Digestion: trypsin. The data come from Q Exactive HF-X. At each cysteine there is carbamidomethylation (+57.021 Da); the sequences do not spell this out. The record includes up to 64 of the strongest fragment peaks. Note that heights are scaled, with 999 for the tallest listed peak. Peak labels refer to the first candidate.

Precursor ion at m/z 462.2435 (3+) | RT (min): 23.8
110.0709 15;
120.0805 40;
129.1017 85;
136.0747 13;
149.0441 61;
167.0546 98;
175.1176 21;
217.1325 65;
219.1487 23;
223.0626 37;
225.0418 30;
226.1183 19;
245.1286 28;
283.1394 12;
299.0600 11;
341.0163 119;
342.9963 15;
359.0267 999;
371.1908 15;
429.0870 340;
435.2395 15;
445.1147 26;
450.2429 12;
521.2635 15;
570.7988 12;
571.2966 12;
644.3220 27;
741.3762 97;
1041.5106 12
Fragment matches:
- 175.1176: y1 +R
- 450.2429: y3 +FQ
- 644.3220: y5 +GH
- 741.3762: y6 +P
- 371.1908: y6^2+
- 435.2395: y7^2+ +K
- 1041.5106: y9 +GD
- 521.2635: y9^2+
- 570.7988: y10^2+ +V
- 245.1286: b2 +PF
- 217.1325: a2
- 110.0709: imm. H
- 120.0805: imm. F
- 571.2966: y10^2+ 13C
Suggested sequence: PFVGDKPGHFQR
Chance of being right: 0.95
PTMs: none
Calculated mass: 1383.7048 Da
Intensity explained: 17%
Bond coverage: 7 of 11
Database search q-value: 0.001
Measured neutral mass: 1383.709 Da
Residues the ladder does not order: P1-F2, G4-D5, G8-H9, F10-Q11